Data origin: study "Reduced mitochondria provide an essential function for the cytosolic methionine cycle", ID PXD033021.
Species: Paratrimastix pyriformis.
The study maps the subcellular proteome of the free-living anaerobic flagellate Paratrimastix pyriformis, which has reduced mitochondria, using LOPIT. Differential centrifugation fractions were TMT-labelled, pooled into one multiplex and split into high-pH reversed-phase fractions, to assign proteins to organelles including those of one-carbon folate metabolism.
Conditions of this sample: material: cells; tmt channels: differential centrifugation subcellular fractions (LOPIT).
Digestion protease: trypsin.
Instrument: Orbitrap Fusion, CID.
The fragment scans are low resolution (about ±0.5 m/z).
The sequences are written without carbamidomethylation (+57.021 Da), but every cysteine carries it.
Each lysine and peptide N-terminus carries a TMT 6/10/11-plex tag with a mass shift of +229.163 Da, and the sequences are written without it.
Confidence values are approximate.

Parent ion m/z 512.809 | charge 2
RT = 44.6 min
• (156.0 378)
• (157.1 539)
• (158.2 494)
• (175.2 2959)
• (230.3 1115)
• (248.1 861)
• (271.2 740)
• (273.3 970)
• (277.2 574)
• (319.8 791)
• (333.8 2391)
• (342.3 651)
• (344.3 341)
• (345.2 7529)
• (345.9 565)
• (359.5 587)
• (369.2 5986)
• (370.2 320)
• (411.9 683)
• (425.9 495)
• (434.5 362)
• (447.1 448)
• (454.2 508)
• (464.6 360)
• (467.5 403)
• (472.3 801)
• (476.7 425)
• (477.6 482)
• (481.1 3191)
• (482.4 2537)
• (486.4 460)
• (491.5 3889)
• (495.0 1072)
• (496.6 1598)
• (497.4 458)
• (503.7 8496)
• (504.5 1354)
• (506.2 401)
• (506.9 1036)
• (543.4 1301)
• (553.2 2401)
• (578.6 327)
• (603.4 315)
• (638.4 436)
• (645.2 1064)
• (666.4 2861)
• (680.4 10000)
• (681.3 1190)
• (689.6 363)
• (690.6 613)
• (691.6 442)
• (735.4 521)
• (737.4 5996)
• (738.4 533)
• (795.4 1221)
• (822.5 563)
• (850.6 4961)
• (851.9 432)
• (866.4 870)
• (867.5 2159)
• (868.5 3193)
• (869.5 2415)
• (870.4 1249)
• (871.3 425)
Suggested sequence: DHALAIR
ID confidence: near certain
Modified residues: only the fixed ones | Molecular formula: C42[13C]4H78N13[15N]O12 | Matched intensity: 61% | Bonds covered: 6 of 6 | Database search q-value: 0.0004 | Source protein: Ubiquitin-activating enzyme E1 1 (PAPYR_7259, A0ABQ8UDI7) | Location: 516-522 | Protein's organism: Paratrimastix pyriformis | Observed mass: 1023.603 Da
Fragment annotation:
y1-H2O+	157.1
y1+	175.2
y2-NH3+	271.2
b4++	333.8
y3-NH3+	342.3
b1+	345.2
b5++	369.2
a2+	454.2
y4+	472.3
b2+	482.4
parent-H2O++	503.7
y5+	543.4
b3+	553.2
a4+	638.4
b4+	666.4
y6+	680.4
y6+ iso1	681.3
b5+	737.4
b5+ iso1	738.4
a6+	822.5
b6+	850.6